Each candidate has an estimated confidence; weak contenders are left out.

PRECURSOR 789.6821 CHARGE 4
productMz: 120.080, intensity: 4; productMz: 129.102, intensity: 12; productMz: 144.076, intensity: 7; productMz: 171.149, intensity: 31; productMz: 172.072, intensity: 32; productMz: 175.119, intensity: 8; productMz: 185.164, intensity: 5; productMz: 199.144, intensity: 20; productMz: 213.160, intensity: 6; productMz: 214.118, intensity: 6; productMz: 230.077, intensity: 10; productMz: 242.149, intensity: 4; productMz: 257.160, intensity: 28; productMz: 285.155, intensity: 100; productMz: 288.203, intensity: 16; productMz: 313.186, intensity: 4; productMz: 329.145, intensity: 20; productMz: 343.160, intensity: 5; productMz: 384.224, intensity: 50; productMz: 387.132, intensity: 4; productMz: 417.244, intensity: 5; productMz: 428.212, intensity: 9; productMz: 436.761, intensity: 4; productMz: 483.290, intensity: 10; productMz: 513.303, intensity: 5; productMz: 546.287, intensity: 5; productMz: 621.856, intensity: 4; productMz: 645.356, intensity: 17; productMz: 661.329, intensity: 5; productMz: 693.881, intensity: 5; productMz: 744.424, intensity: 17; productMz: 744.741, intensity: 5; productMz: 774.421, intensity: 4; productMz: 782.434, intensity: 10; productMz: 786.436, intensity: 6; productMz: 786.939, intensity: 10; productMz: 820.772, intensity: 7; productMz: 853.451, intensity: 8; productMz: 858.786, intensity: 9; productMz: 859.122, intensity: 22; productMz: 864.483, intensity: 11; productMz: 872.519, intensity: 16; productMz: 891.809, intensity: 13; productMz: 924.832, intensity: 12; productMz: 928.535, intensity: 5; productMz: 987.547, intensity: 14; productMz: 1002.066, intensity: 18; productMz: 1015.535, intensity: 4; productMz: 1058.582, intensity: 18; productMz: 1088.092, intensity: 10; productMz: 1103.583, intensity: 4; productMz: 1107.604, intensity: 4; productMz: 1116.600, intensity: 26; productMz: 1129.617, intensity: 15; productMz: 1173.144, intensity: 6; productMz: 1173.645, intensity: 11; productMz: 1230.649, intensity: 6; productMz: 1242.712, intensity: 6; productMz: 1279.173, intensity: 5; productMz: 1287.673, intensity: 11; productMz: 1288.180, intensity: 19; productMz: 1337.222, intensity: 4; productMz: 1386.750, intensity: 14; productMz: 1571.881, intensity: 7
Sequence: (+43.01)-GALVVVNDLGGDFKGVGKGSLAADKVVEEIR, probability 0.99
Chemical formula: C138H231N39O45 | Calculated monoisotopic mass: 3154.6986 Da | Bonds covered: 25 of 30 | Species: Homo sapiens | Neutral mass: 3154.699 Da | Stretches of unproven order: G1-A2, G11-D12, G15-V16, G17-K18, G19-S20
What each peak is: {"120.080": "imm. F", "144.076": "a2", "171.149": "int(VV-CO)", "172.072": "b2", "175.119": "y1", "185.164": "int(LV-CO)", "199.144": "int(VV)", "213.160": "int(LV)", "214.118": "int(VN)", "230.077": "int(ND)", "257.160": "a3", "285.155": "b3", "288.203": "y2", "313.186": "int(VVN)", "329.145": "int(VND)", "343.160": "int(NDL)", "384.224": "b4", "417.244": "y3", "428.212": "int(VVND)", "436.761": "y7^2", "483.290": "b5", "546.287": "y4", "621.856": "y11^2", "645.356": "y5", "693.881": "y13^2", "744.424": "y6", "744.741": "y22^3", "782.434": "y23^3", "786.436": "y15^2", "786.939": "y15^2 isotope", "820.772": "y24^3", "858.786": "y25^3", "859.122": "y25^3 isotope", "864.483": "y17^2", "872.519": "y7", "891.809": "y26^3", "924.832": "y27^3", "928.535": "y18^2", "987.547": "y8", "1002.066": "y19^2", "1058.582": "y9", "1088.092": "y21^2", "1107.604": "y22-H2O^2", "1116.600": "y22^2", "1129.617": "y10", "1173.144": "y23^2", "1173.645": "y23^2 isotope", "1230.649": "y24^2", "1242.712": "y11", "1279.173": "y25-NH3^2", "1287.673": "y25^2", "1288.180": "y25^2 isotope", "1337.222": "y26^2", "1386.750": "y13", "1571.881": "y15"}

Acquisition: Species: Homo sapiens. Recorded for this sample: clinical group: histologically normal; time: fetal; material: ovary; extract: basic reversed-phase peptide fractionation; method: basic reversed-phase fractionation, LTQ Orbitrap Elite; fraction: 19. Protein cleavage by trypsin. Fragmentation technique: HCD.